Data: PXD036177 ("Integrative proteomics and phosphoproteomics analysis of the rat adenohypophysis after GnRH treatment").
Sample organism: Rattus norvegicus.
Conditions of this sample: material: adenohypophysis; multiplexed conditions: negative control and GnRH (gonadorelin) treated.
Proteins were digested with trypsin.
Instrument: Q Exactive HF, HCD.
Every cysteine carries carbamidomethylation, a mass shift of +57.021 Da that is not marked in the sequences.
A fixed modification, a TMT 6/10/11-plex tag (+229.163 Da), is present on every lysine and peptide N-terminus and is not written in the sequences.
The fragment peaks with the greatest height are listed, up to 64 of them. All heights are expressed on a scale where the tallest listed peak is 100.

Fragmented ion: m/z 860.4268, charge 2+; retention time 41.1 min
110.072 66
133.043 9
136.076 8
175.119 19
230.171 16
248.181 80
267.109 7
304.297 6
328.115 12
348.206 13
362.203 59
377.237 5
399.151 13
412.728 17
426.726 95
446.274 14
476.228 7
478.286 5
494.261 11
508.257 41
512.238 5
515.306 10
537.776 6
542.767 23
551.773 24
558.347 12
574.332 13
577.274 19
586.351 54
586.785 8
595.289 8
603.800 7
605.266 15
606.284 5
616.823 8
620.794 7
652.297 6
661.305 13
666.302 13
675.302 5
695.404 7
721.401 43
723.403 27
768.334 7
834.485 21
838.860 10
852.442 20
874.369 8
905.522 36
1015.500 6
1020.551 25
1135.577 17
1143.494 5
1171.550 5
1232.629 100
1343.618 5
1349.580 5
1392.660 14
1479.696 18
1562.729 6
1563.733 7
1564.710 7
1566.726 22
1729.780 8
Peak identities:
immonium Y 136.076
y1+ 175.119
intact tag 230.171
b1+ 377.237
b2+ 478.286
y9+ 1143.494
y11+ 1343.618
Candidate: FTVMYNEQMATR - 90%
Calculated monoisotopic mass: 1718.8323 Da
Error: +3.9 ppm
Matched intensity: 5%
Bond coverage: 4 of 11
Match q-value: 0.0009
Residues the ladder does not order: M4-T11